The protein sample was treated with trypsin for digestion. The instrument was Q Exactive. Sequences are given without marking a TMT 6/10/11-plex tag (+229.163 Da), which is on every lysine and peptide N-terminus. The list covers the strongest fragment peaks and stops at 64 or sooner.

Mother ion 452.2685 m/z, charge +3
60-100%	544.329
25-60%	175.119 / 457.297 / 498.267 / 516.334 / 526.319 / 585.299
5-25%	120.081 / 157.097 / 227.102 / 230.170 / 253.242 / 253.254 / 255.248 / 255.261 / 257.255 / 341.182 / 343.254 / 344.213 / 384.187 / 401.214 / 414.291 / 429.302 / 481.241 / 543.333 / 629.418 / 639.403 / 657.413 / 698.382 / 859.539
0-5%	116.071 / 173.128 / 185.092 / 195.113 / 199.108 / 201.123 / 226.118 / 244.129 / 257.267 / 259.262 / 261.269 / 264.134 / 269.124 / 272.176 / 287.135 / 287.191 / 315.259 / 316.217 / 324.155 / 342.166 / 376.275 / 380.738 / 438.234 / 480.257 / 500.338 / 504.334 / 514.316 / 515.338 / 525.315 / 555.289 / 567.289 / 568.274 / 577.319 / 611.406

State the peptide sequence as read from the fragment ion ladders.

The precursor, m/z 452.2685 with charge state 3+, has neutral mass 1353.784 Da.

Stepping through the y ions from the C-terminus, beginning from water plus a proton (19.018):
y1 175.119: +156.101 = R
y3 401.214: +226.095 = perhaps E + P (order unknown)
y4 498.267: +97.053 = P
y5 585.299: +87.032 = S
y6 698.382: +113.083 = L/I
Last y ion to MH+: 656.41 = an unassigned stretch

The b-ion series, read from the N-terminus, with a start of 1.007 (one proton):
b1 287.191: +286.184 = G with the terminal +229.16
b2 344.213: +57.022 = G
b3 457.297: +113.084 = L/I
b4 544.329: +87.032 = S
b5 657.413: +113.084 = L/I

From these steps alone: GGLSLLSP[226.095]R. L stands for leucine or isoleucine, which have the same mass.

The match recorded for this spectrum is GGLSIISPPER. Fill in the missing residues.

PE accounts for the 226.095 gap (calc. 226.095).
The whole peptide comes to 1353.782 Da, against 1353.784 measured.

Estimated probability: 0.99
Fragment ions:
internal-SP-28 157.097
internal-LS-28 173.128
y1 175.119
internal-SP 185.092
internal-PP 195.113
internal-PE-28 199.108
internal-LS 201.123
internal-PE 227.102
intact tag 230.170
y2-17 287.135
b1 287.191
a2 316.217
internal-PPE 324.155
y6-17(2+) 341.182
b2 344.213
y3-17 384.187
y3 401.214
a3 429.302
b3 457.297
y4-18 480.257
y4-17 481.241
y4 498.267
a4 516.334
b4-18 526.319
b4 544.329
y5-18 567.289
y5-17 568.274
y5 585.299
a5 629.418
b5-18 639.403
b5 657.413
y6 698.382